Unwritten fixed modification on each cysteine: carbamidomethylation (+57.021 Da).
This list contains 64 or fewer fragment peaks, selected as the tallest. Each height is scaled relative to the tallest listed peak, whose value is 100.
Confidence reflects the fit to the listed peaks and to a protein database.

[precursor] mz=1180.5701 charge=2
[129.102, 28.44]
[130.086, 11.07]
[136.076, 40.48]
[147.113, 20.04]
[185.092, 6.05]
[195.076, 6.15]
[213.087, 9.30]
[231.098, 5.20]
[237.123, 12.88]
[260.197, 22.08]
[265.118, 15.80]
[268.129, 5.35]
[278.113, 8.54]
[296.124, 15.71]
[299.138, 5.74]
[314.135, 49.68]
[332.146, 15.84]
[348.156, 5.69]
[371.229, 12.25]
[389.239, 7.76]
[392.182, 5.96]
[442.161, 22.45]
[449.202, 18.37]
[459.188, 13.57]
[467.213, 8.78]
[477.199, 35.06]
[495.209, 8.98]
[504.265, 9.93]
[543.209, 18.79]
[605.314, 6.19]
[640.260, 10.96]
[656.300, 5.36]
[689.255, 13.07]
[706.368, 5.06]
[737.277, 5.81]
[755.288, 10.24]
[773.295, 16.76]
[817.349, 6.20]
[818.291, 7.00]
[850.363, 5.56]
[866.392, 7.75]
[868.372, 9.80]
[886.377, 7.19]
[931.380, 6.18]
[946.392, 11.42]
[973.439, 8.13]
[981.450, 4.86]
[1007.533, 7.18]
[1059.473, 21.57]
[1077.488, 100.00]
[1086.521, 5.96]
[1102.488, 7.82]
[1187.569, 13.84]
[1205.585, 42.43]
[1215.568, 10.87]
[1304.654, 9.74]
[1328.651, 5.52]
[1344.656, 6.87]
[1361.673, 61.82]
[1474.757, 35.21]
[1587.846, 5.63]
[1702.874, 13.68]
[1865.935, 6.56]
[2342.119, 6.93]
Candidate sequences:
  ETTYYDILGVKPNCTTDELK (99%)
Modifications: only the fixed ones; Elemental formula: C103H162N24O37S; Mass error: +0.1 ppm; Matched intensity: 81%; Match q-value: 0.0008
Peak assignments:
- y9, 1077.488
- y12, 1361.673
- b3-H2O, 314.135
- y10, 1205.585
- imm. Y, 136.076
- y13, 1474.757
- b4-H2O, 477.199
- y1-H2O, 129.102
- int YYD, 442.161
- y2, 260.197
- y9-H2O, 1059.473
- y1, 147.113
- int TYYD, 543.209
- b6, 773.295
- b3, 332.146
- int TY, 265.118
- y10-H2O, 1187.569
- y15, 1702.874
- int PNCTTD, 689.255
- int TY-CO, 237.123
- y3-H2O, 371.229
- y1-NH3, 130.086
- b5-H2O, 640.260
- b6-H2O, 755.288
- y4, 504.265
- b7-H2O, 868.372
- y11, 1304.654
- b2-H2O, 213.087
- b4, 495.209
- a4, 467.213
- y3, 389.239
- y7, 866.392
- b7, 886.377
- y12-NH3, 1344.656
- y16, 1865.935
- y5, 605.314
- int YDI, 392.182
- y14, 1587.846
- b2, 231.098
- y6, 706.368
- b8-H2O, 981.450

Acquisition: Species listed for the study: Spodoptera frugiperda and Trichoplusia ni. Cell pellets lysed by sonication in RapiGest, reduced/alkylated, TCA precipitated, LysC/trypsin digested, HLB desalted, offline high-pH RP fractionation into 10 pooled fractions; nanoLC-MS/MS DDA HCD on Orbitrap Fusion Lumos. Conditions of this sample: strain: Sf21; material: cells; extract: tryptic peptides, high pH reversed-phase prefractionated; method: MaxQuant Andromeda peak list, HCD FTMS. Proteolysis was carried out with trypsin. Fragments with a clear isotope pattern were recalculated as singly charged ions.